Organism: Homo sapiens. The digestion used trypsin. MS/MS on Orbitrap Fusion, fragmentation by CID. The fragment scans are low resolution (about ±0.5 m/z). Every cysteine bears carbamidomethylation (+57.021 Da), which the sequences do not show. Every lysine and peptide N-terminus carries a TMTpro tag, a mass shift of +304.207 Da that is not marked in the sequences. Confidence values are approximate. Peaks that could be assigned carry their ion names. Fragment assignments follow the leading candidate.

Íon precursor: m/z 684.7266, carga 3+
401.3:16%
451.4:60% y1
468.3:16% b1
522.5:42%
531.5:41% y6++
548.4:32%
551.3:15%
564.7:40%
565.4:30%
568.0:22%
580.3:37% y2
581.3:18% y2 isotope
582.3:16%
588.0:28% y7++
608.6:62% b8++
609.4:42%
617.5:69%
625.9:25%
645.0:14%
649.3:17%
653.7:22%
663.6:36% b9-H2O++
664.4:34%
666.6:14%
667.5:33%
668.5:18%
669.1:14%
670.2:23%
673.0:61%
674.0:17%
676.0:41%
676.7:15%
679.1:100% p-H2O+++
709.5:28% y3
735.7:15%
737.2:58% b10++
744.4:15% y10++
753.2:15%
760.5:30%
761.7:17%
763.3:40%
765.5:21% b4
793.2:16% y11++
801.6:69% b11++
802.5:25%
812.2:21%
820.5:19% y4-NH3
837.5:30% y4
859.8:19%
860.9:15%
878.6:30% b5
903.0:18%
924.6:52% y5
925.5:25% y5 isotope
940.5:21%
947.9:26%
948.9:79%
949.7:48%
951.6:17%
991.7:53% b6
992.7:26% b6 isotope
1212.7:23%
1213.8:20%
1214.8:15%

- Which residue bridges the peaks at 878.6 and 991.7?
  Taking the difference yields 113.1, in agreement with leucine or isoleucine (L/I), residue mass 113.1.

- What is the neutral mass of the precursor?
  The expression (m/z − 1.00728) × 3 evaluates to 2051.158 Da.

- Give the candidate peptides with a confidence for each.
  #1 YPSLLLHSQEEK: secure, 99%

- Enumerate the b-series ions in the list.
  b1, b4, b5, b6, b8, b10 and b11.